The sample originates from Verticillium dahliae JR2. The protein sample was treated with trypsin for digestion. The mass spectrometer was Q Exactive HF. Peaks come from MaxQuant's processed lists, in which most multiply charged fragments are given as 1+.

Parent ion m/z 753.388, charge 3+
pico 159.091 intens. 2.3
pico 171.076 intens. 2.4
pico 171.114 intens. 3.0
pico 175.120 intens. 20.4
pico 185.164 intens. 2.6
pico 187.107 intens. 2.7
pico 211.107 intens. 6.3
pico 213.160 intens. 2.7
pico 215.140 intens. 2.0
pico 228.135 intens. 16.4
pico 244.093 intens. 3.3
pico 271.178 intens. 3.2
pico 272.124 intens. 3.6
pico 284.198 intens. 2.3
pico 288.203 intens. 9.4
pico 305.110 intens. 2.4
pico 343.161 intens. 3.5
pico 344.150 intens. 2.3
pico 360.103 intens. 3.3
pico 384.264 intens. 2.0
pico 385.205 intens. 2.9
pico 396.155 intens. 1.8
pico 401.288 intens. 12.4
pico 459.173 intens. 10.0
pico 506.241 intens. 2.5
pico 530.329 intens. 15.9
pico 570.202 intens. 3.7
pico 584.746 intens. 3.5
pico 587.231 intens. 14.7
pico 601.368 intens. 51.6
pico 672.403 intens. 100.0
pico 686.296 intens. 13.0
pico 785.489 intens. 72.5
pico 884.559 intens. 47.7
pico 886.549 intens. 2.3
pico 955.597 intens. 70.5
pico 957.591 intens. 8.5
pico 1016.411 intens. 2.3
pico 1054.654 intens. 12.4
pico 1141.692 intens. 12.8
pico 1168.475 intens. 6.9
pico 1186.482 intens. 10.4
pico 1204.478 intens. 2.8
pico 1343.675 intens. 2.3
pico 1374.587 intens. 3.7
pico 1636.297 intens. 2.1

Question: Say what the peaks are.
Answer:
m/z 672.403: y_6
m/z 785.489: y_7
m/z 955.597: y_9
m/z 601.368: y_5
m/z 884.559: y_8
m/z 175.120: y_1
m/z 228.135: b_2
m/z 530.329: y_4
m/z 587.231: b_5
m/z 686.296: b_6
m/z 1141.692: y_11
m/z 1054.654: y_10
m/z 401.288: y_3
m/z 1186.482: b_12-H2O
m/z 459.173: internal-DDEV
m/z 288.203: y_2
m/z 211.107: b_2-NH3
m/z 570.202: b_5-NH3
m/z 1374.587: b_14
m/z 272.124: internal-VGD
m/z 343.161: b_3
m/z 360.103: internal-DDE
m/z 244.093: internal-QD
m/z 271.178: y_2-NH3
m/z 171.114: internal-VA
m/z 385.205: internal-LAAE
m/z 1204.478: b_12
m/z 213.160: internal-VL
m/z 187.107: internal-SV
m/z 185.164: internal-VL-CO
m/z 284.198: internal-AVL
m/z 1016.411: b_10
m/z 384.264: y_3-NH3

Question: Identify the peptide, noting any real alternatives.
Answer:
1. VQDDEVGDGTTSVAVLAAELLR	near certain, 99%

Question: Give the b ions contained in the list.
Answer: b2, b3, b5, b6, b10, b12 and b14.